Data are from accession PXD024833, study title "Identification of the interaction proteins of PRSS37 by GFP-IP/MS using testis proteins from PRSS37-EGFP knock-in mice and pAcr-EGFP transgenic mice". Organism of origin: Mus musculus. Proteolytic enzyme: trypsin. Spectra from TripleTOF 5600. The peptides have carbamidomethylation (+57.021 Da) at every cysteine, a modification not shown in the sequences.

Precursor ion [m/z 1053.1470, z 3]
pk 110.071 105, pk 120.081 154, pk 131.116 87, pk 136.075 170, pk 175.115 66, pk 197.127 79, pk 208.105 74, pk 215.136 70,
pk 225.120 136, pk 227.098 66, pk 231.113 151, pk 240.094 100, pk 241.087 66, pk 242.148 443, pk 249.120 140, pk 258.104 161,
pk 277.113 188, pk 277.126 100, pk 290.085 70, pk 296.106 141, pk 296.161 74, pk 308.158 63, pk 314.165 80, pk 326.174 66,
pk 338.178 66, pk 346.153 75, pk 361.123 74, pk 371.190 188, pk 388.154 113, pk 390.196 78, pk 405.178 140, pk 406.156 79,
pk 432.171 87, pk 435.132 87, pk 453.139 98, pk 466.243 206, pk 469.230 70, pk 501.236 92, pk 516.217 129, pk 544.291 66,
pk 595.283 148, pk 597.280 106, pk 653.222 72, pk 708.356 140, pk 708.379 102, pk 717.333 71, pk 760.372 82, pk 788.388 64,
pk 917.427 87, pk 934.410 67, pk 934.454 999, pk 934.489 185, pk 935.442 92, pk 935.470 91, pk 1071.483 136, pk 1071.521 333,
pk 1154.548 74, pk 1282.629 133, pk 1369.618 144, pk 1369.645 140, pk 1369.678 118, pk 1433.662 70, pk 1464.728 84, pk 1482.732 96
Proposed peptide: LQEFELAAECYEQLSQM[Oxidation]HPELEQYR (prob. 90%)
Modifications: oxidation on M17; Error: +0.7 ppm; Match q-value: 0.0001; Measured neutral mass: 3156.419 Da; Stretches of unproven order: L1-Q2, F4-L14, S15-M17, P19-E20, Y24-R25
Peak assignments: H immonium 110.071, F immonium 120.081, Y immonium 136.075, b2-NH3 225.120, b2 242.148, y2 338.178, b3 371.190, int QEF 405.178, int EFE 406.156, int ECY-H2O 435.132, int ECY 453.139, y3 466.243, int PELE 469.230, b4-NH3 501.236, y4 595.283, y5 708.356, y11++ 717.333, y7-NH3 917.427, y7 934.454, y8 1071.521, y9-CH4SO 1154.548, y11-CH4SO 1369.645, y11 1433.662, y12-CH4SO 1482.732